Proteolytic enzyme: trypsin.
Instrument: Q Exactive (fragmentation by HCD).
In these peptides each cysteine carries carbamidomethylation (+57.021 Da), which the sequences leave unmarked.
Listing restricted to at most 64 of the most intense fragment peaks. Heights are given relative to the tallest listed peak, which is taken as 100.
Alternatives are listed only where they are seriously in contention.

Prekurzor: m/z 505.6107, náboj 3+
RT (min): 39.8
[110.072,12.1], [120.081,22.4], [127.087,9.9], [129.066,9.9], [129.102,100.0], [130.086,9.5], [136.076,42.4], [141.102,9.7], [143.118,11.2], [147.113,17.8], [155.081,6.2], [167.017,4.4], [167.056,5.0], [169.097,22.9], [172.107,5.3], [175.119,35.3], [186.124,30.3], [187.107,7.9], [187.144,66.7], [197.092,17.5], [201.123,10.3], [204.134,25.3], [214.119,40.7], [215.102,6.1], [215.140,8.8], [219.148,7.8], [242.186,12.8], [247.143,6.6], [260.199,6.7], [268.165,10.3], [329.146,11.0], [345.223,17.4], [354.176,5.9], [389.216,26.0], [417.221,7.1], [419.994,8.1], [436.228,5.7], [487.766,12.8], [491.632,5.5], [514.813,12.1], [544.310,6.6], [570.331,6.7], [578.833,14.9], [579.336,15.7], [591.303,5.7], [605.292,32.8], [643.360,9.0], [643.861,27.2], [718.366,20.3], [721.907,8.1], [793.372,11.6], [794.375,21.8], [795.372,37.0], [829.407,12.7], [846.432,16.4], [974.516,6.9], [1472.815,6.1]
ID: VNVDLKQISEGQGK [99%]
Modified residues: none
Molecular formula: C64H111N19O23
Calculated monoisotopic mass: 1513.8100 Da
Precursor mass error: +0.2 ppm
Matched intensity: 41%
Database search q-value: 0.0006
Order not shown by the fragments: V1-N2, V3-D4, S9-E10, G11-Q12
Peaks accounted for:
y1-H2O+: 129.102
b2+: 214.119
y6+: 605.292
a2+: 186.124
y4+: 389.216
y2+: 204.134
y7+: 718.366
y1+: 147.113
b2-NH3+: 197.092
y8+: 846.432
y9++: 487.766
y8-NH3+: 829.407
int. NVD: 329.146
y1-NH3+: 130.086
y2-NH3+: 187.107
y9+: 974.516
y10++: 544.310